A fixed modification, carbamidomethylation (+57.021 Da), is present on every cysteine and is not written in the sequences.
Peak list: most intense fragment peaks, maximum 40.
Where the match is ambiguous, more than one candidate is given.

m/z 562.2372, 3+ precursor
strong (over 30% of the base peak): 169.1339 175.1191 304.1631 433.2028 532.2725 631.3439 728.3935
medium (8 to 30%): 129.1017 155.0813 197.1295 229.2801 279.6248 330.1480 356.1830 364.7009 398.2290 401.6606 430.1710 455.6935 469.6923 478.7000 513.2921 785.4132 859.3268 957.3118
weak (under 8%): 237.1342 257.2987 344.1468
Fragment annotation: y1 (175.12), y2 (304.16), y3 (433.20), y4 (532.27), y5 (631.34), y6 (728.39), y6^2+ (364.70), y7 (785.41), b2 (237.13), b8 (957.31), b3-H2O (356.18), b5-H3PO4^2+ (279.62), b6-H3PO4^2+ (344.15), b7-H3PO4^2+ (401.66), b8-H3PO4 (859.33), b8-H3PO4^2+ (430.17), b9-H3PO4^2+ (478.70), int(GP) (155.08), int(PV-CO) (169.13), int(PV) (197.13)
Interpretation: HVHDS[+79.9663]EDGPVVEER (confident)
Elemental formula: C66H102N21O29P | Theoretical neutral mass: 1683.6890 Da | Share of listed intensity explained: 82% | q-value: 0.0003 | Source protein: AO13 ankyrin (unc-44, Q17343) | Residues: 1682-1695 | Observed mass: 1683.690 Da

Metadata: Species of origin: Caenorhabditis elegans. Sample conditions: material: whole animals, neuronal proteins labelled by TurboID; genotype: pan-neuronal pkc-1(A160E) gain of function; pan-neuronal TurboID; time: young adult; extract: streptavidin-enriched proteins, phosphopeptides. Digestion was done with trypsin. MS2 spectra: HCD, acquired on Q Exactive HF.